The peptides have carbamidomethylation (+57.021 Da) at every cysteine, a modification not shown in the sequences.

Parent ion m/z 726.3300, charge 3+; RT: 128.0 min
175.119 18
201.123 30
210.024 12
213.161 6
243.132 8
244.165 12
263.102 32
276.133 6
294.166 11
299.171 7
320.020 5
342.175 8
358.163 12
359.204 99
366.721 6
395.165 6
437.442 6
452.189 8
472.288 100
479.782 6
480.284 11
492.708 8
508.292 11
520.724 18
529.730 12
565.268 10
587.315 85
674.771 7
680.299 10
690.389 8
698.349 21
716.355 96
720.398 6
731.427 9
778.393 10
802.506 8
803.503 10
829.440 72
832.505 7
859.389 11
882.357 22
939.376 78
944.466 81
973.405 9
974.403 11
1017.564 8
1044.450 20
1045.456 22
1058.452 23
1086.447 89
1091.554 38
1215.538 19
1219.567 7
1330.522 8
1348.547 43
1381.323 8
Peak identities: y_1 175.119, LE internal 243.132, FD internal 263.102, y_3-NH3 342.175, DLE internal 358.163, y_3 359.204, b_4 395.165, b_5 452.189, y_4 472.288, b_6 565.268, y_5 587.315, b_13++ 674.771, b_7 680.299, y_6-H2O 698.349, y_6 716.355, y_7 829.440, b_9 882.357, b_10 939.376, y_8 944.466, a_11 1058.452, b_11 1086.447, b_13-H2O 1330.522, b_13 1348.547
Peptide candidates: {"GAEHGIDSDGFFDLEDLPSR": 0.99}
PTMs: none
Formula: C94H137N25O35
Monoisotopic mass: 2175.9709 Da
Error: -1.2 ppm
Cleavages seen: 14 of 19
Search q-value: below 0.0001
Protein's organism: Caenorhabditis elegans
Residues the ladder does not order: G1-H4, S8-D9, P18-S19

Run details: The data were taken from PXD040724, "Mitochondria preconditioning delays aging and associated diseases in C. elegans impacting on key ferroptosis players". Biological source: Caenorhabditis elegans. Sample details: material: whole worms; extract: tryptic digest of worm lysate. The sample was digested using trypsin. Instrument for these spectra: Q Exactive.